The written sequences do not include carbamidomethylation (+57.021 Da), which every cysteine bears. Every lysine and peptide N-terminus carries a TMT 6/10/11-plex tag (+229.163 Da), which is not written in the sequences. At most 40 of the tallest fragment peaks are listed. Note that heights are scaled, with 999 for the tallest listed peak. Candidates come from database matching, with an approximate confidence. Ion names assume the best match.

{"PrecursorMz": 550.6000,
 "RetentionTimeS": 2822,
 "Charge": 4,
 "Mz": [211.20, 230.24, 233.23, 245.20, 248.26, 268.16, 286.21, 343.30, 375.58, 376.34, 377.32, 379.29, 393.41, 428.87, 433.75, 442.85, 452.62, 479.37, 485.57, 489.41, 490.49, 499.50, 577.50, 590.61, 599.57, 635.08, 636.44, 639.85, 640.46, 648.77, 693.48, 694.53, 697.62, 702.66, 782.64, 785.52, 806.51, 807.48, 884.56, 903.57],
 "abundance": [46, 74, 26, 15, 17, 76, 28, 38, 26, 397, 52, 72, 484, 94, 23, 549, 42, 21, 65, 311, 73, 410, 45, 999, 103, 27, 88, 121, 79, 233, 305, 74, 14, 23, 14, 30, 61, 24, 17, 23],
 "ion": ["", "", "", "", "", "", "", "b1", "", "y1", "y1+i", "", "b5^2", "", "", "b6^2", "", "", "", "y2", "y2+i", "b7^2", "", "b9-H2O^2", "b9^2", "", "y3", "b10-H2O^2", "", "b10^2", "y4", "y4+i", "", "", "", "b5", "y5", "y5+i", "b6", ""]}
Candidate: LPAHHVIVTVPLGFLK, 99%
Modifications: only the fixed ones
Formula: C101[13C]8H177N23[15N]2O22
Calculated monoisotopic mass: 2198.3709 Da
Matched intensity: 84%
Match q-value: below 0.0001
Protein match: Peroxisomal N(1)-acetyl-spermine/spermidine oxidase (Paox, Q8C0L6)
Location: 271-286
Taxon: Mus musculus
Residues the ladder does not order: P2-H5, V8-T9

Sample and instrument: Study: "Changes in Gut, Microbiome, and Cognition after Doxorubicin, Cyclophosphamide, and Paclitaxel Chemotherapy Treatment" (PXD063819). The sample under study is from Mus musculus. Proteins were proteolysed with trypsin. Recorded on Orbitrap Eclipse. Fragments were measured at unit resolution, so match them within 0.5 m/z.